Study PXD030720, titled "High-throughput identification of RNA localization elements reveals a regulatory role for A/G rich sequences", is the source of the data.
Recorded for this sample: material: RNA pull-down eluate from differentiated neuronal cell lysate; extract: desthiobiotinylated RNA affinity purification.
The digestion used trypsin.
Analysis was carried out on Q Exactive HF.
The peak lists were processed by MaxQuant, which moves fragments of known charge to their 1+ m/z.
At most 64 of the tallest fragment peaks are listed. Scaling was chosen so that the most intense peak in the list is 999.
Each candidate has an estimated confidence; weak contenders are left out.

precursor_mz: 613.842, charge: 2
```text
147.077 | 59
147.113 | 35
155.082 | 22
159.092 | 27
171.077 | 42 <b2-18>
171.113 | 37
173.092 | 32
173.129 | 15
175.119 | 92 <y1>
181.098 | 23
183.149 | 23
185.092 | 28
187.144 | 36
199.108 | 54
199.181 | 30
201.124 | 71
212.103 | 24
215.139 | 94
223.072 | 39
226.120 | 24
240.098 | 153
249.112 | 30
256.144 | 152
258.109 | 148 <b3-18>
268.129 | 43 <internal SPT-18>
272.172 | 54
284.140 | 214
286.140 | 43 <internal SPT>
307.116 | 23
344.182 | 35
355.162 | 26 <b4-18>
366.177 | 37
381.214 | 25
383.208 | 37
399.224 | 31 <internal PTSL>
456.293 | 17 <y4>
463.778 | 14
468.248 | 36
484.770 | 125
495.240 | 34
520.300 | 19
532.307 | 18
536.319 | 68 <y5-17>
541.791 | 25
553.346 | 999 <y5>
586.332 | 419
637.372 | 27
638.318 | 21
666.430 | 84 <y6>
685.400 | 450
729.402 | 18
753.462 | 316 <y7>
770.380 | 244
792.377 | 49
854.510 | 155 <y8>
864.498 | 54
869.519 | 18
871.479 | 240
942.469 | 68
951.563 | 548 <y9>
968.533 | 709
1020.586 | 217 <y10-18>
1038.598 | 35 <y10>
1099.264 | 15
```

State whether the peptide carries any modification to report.
None.

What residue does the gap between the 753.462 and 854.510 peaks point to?
The residue mass of threonine (T) is 101.048, which matches the gap of 101.048.

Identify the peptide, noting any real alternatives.
TSSPTSLPPLAR
ID confidence: 99%